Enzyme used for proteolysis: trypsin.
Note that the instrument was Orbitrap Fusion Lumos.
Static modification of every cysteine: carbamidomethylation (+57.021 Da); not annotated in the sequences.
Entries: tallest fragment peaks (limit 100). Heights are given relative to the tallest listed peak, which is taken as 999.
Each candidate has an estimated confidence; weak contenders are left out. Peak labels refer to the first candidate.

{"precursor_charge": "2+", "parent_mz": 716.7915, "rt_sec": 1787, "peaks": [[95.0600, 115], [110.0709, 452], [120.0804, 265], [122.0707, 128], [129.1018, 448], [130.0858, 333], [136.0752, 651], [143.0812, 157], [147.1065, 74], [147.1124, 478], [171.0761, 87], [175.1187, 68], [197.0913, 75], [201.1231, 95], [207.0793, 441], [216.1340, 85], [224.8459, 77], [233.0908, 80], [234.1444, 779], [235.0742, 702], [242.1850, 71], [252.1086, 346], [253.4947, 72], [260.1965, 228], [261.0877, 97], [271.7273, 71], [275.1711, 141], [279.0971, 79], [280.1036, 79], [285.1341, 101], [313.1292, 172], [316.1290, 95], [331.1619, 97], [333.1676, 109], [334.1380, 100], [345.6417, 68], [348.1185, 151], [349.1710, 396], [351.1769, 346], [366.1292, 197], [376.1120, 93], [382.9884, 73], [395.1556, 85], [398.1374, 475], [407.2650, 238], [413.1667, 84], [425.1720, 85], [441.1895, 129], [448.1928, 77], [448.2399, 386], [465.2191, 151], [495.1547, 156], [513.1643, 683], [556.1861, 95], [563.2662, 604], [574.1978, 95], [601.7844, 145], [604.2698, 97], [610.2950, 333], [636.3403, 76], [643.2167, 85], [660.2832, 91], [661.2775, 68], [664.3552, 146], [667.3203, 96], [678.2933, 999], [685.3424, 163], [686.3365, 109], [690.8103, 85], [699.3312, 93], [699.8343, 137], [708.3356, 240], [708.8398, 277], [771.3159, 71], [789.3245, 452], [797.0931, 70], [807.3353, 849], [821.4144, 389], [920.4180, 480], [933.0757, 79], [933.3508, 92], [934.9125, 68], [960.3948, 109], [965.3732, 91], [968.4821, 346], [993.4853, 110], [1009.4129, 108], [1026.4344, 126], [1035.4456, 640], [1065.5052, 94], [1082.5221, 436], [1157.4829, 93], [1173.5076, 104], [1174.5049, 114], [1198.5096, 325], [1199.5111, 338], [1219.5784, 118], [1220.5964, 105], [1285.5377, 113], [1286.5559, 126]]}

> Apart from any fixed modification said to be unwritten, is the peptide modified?
Yes; oxidation on M1 and deamidation on N7.

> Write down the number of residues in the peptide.
Residue count: 12.

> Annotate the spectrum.
- y1-H2O, 129.1018
- y1-NH3, 130.0858
- imm. Y, 136.0752
- y1, 147.1124
- b2-CH4SO, 171.0761
- a2, 207.0793
- y2-H2O, 216.1340
- y2, 234.1444
- b2, 235.0742
- int YD, 279.0971
- y3-H2O, 331.1619
- b3-CH4SO, 334.1380
- int SYD-H2O, 348.1185
- y3, 349.1710
- int SYD, 366.1292
- b3, 398.1374
- y4, 448.2399
- b4-H2O, 495.1547
- b4, 513.1643
- y5, 563.2662
- y6-H2O, 660.2832
- y6, 678.2933
- y7-H2O, 789.3245
- y7, 807.3353
- y8, 920.4180
- y9, 1035.4456
- y10, 1198.5096
- y10 iso1, 1199.5111
- y11, 1285.5377

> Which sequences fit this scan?
M[+15.9949]SYDIEN[+0.9840]DVDSK
Match probability: 0.99
Runners-up: none in contention